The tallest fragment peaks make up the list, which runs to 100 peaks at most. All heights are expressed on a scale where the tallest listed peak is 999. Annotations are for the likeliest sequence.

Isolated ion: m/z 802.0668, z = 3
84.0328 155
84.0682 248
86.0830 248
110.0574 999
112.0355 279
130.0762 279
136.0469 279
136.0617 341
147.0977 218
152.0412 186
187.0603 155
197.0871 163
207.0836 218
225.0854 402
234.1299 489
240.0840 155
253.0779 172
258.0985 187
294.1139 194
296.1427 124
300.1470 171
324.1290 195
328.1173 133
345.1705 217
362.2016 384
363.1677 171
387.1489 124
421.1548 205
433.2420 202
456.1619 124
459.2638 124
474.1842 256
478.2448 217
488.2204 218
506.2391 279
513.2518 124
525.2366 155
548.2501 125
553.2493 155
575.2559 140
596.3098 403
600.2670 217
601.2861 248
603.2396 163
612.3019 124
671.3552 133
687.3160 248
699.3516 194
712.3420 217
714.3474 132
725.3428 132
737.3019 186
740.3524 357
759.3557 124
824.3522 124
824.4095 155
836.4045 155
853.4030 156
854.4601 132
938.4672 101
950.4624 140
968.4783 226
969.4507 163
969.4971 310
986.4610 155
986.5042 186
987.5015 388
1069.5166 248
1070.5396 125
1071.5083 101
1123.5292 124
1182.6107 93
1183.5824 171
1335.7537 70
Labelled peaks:
362.2016,y3 +QSK
433.2420,y4 +A
596.3098,y5 +Y
725.3428,y6 +E
853.4030,y7 +Q
986.4610,b9
1123.5292,b10 +H
345.1705,y3-NH3
506.2391,b5-H2O
553.2493,b10-H2O++
Putative IDs:
- EGISHSFIDHVLSEQEYAQSK, probability 0.90
Modifications: none
Monoisotopic mass: 2403.1343 Da
Matched intensity: 14%
Backbone bonds with an ion: 7 of 20
Species: Bacillus subtilis

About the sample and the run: Sample from Bacillus subtilis. Sample conditions: extract: phosphopeptide enrichment. The enzyme used for digestion was trypsin. Instrument | TripleTOF 5600.